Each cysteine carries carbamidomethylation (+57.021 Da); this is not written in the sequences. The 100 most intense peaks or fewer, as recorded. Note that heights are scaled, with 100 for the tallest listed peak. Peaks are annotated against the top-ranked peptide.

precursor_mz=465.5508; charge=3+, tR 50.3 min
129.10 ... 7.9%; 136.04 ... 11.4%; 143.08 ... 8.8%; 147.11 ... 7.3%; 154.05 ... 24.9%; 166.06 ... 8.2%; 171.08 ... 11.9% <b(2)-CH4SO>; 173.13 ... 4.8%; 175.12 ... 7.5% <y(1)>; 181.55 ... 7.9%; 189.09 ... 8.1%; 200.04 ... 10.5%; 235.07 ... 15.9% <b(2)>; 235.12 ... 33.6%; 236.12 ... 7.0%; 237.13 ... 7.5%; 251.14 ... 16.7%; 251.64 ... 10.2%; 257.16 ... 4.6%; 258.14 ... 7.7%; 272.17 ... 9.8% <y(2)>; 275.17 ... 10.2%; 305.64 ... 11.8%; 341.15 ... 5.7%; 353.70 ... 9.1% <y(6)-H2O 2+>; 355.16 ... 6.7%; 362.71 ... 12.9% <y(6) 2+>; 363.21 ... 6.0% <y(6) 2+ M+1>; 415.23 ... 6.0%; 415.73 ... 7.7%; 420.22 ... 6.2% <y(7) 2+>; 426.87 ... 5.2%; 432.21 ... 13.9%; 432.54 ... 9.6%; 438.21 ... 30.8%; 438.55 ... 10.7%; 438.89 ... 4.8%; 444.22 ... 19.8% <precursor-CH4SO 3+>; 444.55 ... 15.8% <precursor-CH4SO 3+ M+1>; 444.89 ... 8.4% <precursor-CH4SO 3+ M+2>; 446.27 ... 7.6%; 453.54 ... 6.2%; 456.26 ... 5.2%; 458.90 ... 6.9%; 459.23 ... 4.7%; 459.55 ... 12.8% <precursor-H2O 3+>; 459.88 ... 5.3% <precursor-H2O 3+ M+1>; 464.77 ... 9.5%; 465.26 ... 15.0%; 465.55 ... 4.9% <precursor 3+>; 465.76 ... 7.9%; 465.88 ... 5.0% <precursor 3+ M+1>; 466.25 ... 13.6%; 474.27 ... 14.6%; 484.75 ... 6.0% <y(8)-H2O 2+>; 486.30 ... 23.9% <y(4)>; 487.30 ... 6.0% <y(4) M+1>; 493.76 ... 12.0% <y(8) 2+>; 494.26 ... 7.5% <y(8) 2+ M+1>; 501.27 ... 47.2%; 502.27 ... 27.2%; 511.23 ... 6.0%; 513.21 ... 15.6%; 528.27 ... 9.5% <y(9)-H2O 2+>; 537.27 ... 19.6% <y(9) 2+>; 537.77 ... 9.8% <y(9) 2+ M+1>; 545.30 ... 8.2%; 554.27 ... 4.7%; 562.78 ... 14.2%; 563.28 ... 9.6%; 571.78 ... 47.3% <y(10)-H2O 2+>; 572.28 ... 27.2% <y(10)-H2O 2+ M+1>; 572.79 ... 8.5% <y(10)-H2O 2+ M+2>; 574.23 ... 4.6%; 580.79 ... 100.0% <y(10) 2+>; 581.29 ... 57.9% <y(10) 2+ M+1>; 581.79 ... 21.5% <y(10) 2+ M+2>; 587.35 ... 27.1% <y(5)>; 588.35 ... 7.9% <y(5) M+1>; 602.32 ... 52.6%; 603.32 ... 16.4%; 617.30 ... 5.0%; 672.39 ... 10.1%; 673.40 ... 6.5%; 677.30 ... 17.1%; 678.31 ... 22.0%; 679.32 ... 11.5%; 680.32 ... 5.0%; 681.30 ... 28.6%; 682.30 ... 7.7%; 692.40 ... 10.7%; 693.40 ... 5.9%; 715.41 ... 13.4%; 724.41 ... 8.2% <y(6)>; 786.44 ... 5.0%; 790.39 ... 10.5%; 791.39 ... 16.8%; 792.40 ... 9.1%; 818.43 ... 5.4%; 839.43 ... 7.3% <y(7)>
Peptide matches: {"SM[+15.9949]SSFDHTTLPR": "secure, 99%"}
Modifications: oxidation on M2
Elemental formula: C58H91N17O21S
Calculated mass: 1393.6296 Da
Explained intensity: 41%
Backbone bonds with an ion: 9 of 11
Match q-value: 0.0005
From protein: Cis-aconitate decarboxylase (Acod1, P54987)
Residues whose order the peaks leave open: S1-M2, T9-L10

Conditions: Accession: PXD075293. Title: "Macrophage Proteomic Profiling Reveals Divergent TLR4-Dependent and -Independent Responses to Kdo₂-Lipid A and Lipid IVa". The sample material stems from Mus musculus. Urea lysis, TCEP reduction, iodoacetamide alkylation, overnight trypsin digestion, C18 ZipTip desalting; nano-LC C18 50 cm column, 190 min gradient, Orbitrap Fusion Eclipse, positive mode, data-dependent HCD, label-free. Sample details: strain: immortalized bone-marrow-derived macrophages (iBMDM); material: cells; genotype: wild type; treatment: Pam3CSK4 priming then transfected Kdo2-lipid A (double stimulation); time: 6 h priming then 24 h transfection. Proteolytic enzyme: trypsin. Acquired with HCD fragmentation.